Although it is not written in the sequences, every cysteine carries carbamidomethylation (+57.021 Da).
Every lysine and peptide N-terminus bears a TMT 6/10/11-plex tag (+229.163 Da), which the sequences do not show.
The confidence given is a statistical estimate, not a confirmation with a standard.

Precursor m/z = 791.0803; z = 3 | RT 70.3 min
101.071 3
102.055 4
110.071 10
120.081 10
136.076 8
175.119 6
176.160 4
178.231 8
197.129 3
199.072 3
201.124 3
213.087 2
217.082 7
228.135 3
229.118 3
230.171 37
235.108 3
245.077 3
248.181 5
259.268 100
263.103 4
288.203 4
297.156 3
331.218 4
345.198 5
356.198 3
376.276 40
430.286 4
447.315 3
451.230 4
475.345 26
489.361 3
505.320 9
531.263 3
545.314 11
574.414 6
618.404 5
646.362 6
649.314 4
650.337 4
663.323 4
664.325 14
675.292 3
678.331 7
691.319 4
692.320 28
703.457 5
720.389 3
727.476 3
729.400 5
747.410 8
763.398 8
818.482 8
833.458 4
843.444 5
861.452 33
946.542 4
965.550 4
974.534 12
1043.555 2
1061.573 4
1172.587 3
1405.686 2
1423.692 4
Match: TVDTTNISETDFDEVVK
Chance of being right: 0.99
Alternative assignments: none close
PTMs: only the fixed ones
Theoretical neutral mass: 2370.2208 Da
Precursor mass error: -0.7 ppm
Bond coverage: 14 of 16
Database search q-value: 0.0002
Taxon: Bacillus subtilis
Neutral mass: 2370.219 Da
Fragment annotation: 102.055 -> imm(E) | 120.081 -> imm(F) | 230.171 -> whole tag | 331.218 -> b1 | 376.276 -> y1 | 430.286 -> b2 | 475.345 -> y2 | 545.314 -> b3 | 574.414 -> y3 | 646.362 -> b4 | 703.457 -> y4 | 729.400 -> b5-H2O | 747.410 -> b5 | 818.482 -> y5 | 833.458 -> a6 | 843.444 -> b6-H2O | 861.452 -> b6 | 946.542 -> a7 | 965.550 -> y6 | 974.534 -> b7 | 1043.555 -> b8-H2O | 1061.573 -> b8

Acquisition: organism=Bacillus subtilis PY79. Experimental condition: strain: PY79; material: mature spores; extract: high pH reversed-phase peptide fraction; fraction: 1. Cleavage enzyme: trypsin. Source instrument: Orbitrap Fusion.